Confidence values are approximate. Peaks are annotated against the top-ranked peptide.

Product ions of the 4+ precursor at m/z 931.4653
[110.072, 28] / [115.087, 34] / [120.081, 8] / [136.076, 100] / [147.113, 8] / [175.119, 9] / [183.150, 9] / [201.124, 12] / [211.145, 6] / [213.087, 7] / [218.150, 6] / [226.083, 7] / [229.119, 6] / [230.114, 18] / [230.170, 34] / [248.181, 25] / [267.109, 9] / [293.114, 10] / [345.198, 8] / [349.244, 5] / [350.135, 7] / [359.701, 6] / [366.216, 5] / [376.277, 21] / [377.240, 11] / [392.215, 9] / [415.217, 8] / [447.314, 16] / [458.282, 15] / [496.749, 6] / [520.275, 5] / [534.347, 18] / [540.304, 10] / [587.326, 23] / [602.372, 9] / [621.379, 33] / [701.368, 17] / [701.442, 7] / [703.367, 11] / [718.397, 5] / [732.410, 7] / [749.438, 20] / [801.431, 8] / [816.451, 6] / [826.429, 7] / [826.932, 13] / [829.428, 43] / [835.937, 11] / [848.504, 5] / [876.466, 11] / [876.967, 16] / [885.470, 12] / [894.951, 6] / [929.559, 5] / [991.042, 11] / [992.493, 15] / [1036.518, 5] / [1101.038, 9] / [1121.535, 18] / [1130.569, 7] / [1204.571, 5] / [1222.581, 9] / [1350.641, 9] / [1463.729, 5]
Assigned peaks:
376.277,y1+
447.314,y2+
534.347,y3+
621.379,y4+
749.438,y5+
848.504,y6+
826.429,y14++
894.951,y15++
1130.569,y19++
345.198,b1+
458.282,b2+
587.326,b3+
701.368,b4+
829.428,b5+
992.493,b6+
1121.535,b7+
1222.581,b8+
1350.641,b9+
1463.729,b10+
1036.518,b15++
1101.038,b16++
732.410,y5-NH3+
366.216,y5-H2O++
703.367,y12-H2O++
1204.571,b8-H2O+
801.431,a5+
201.124,int. EV-CO
229.119,int. EV
230.114,int. TQ
267.109,int. EH
293.114,int. YE
110.072,immonium H
136.076,immonium Y
230.170,whole tag
826.932,y14++ M+1
Likeliest peptide: [TMT6plex]-DIENQYETQITQIEHEVSSSGQEVQSSAK[TMT6plex] (prob. 0.99)
Mods: a TMT 6/10/11-plex tag on the N-terminus and a TMT 6/10/11-plex tag on K29
Formula: C151[13C]8H254N40[15N]2O60
Calculated mass: 3721.8325 Da
Bond coverage: 19 of 28
Source protein: Keratin, type I cytoskeletal 9 (KRT9, P35527)
Species: Homo sapiens
Precursor neutral mass: 3721.832 Da
Order not fixed by the main ion series: T11-E14, V17-E23

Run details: Species: Drosophila melanogaster. EdU pulse (about 10 min) or thymidine chase (30 min), formaldehyde fixation, click biotinylation, streptavidin capture; trypsin digestion, TMT10plex labelling, MudPIT LC-MS/MS on Exploris 480 (embryos) or Q Exactive HF (S2 cells), Proteome Discoverer search results. Sample details: extract: iPOND streptavidin pull-down of EdU-labelled nascent chromatin; multiplexed conditions: EdU pulse and thymidine chase replicates. Enzyme used for proteolysis: trypsin. The experiment used HCD for fragmentation.